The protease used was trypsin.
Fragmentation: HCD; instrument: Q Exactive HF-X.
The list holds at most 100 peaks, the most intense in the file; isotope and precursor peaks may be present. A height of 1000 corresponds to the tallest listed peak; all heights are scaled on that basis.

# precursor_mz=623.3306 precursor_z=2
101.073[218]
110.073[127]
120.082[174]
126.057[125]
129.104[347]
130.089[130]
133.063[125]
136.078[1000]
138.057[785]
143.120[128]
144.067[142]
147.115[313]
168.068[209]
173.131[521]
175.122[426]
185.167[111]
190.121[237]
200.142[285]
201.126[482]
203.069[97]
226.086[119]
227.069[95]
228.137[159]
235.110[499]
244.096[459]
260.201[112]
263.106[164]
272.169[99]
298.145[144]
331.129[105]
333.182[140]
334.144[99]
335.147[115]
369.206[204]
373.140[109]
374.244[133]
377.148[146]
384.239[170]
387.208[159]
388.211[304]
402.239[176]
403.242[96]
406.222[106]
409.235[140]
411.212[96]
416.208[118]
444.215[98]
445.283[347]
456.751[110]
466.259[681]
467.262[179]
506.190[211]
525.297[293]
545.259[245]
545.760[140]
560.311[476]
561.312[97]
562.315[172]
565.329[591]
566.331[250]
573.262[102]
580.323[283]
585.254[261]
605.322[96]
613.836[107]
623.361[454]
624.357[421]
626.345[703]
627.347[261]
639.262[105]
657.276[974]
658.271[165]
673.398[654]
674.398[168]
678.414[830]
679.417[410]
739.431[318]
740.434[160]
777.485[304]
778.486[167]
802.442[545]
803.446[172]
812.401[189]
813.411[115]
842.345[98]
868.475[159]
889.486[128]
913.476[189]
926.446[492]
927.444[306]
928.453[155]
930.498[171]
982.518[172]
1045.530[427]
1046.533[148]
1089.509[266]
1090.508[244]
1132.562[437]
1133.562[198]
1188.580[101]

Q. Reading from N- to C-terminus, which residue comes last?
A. The residue is lysine (K).

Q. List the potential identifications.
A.
1. LSDQELDANIK (99%)

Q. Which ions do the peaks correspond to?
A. 101.073: immonium Q | 129.104: y(1)-H2O+ | 130.089: y(1)-NH3+ | 147.115: y(1)+ | 173.131: a(2)+ | 201.126: b(2)+ | 260.201: y(2)+ | 298.145: b(3)-H2O+ | 331.129: int(SDQ) | 373.140: int(DQE) | 374.244: y(3)+ | 444.215: b(4)+ | 445.283: y(4)+ | 456.751: y(8)-H2O++ | 560.311: y(5)+ | 561.312: y(5)+ iso1 | 573.262: b(5)+ | 673.398: y(6)+ | 674.398: y(6)+ iso1 | 802.442: y(7)+ | 803.446: y(7)+ iso1 | 913.476: y(8)-NH3+ | 930.498: y(8)+ | 1045.530: y(9)+ | 1046.533: y(9)+ iso1 | 1132.562: y(10)+ | 1133.562: y(10)+ iso1

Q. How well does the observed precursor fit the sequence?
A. Referenced to the computed m/z of 623.3197, the error is +17.5 ppm.

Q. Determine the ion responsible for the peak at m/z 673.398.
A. m/z 673.398, ion y(6)+, the last 6 residues (LDANIK), charge 1+.

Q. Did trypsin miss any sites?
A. None were missed.

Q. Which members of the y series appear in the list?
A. y1, y2, y3, y4, y5, y6, y7, y8, y9 and y10.